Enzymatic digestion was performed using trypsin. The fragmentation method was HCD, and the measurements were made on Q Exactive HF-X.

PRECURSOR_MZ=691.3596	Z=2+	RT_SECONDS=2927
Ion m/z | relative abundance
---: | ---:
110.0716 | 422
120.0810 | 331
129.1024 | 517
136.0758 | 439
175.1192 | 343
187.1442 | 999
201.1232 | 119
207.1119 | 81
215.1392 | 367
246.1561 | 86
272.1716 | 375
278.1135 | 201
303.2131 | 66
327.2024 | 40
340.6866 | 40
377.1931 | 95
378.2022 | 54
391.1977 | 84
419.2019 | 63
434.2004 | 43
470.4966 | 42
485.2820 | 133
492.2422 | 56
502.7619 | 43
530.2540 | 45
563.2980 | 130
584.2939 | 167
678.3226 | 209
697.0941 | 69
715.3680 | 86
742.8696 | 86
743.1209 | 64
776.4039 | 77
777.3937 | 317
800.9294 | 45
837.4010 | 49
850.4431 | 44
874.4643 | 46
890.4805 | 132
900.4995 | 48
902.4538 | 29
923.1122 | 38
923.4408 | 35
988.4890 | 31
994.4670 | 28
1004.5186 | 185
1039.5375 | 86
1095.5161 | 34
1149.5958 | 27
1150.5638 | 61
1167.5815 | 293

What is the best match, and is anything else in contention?
1. TIYNLVDMERK [0.99]

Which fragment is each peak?
y2 303.2131
y4 563.2980
y5 678.3226
y6 777.3937
y7 890.4805
y8 1004.5186
y8^2+ 502.7619
y9 1167.5815
y9^2+ 584.2939
b2 215.1392
b3 378.2022
b4 492.2422
y1-18 129.1024
y9-17 1150.5638
a2 187.1442
int. YN 278.1135
int. NLV 327.2024
int. IYN 391.1977
imm(Y) 136.0758

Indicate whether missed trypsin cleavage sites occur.
Cleavage did not occur after R10; the total is 1.